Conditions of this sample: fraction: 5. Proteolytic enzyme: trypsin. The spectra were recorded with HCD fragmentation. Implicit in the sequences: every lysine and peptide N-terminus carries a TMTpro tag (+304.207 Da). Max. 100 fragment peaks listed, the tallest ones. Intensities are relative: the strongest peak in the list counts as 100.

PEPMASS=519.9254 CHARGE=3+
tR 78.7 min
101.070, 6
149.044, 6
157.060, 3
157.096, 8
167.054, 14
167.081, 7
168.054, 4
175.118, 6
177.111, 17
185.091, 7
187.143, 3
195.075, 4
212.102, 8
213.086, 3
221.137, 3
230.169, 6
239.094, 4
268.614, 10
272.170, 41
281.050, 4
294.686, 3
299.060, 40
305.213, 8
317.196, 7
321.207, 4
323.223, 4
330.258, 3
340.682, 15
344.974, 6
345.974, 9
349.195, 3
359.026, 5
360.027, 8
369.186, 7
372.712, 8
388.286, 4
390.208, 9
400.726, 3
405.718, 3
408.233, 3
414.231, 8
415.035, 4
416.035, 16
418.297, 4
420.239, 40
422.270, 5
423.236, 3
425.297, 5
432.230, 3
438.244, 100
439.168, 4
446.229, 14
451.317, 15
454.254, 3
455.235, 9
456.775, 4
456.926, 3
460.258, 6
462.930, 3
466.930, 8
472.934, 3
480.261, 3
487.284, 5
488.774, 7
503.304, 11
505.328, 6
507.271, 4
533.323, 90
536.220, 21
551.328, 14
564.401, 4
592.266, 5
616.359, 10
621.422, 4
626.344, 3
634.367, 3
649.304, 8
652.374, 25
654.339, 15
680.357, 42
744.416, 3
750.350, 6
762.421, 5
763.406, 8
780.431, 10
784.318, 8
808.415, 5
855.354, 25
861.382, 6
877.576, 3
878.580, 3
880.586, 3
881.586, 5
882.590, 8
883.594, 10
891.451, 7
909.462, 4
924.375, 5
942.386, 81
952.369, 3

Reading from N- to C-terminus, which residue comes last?
Residue: arginine (R).

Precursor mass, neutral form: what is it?
1556.754 Da, found by subtracting 1.00728 from the m/z and multiplying the difference by 3.

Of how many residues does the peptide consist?
It has 10 residues.

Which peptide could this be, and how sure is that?
DLM[Oxidation]QTLPS[Phospho]PR - 0.99

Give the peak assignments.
[(101.070, "imm(Q)"), (175.118, "y(1)"), (268.614, "y(4)++"), (272.170, "y(2)"), (305.213, "tag ion"), (420.239, "b(1)"), (438.244, "y(4)-H3PO4"), (439.168, "y(3)"), (505.328, "a(2)"), (533.323, "b(2)"), (536.220, "y(4)"), (551.328, "y(5)-H3PO4"), (616.359, "b(3)-CH4SO"), (649.304, "y(5)"), (680.357, "b(3)"), (744.416, "b(4)-CH4SO"), (750.350, "y(6)"), (780.431, "y(7)-H3PO4"), (808.415, "b(4)"), (861.382, "y(7)-NH3"), (891.451, "b(5)-H2O"), (909.462, "b(5)")]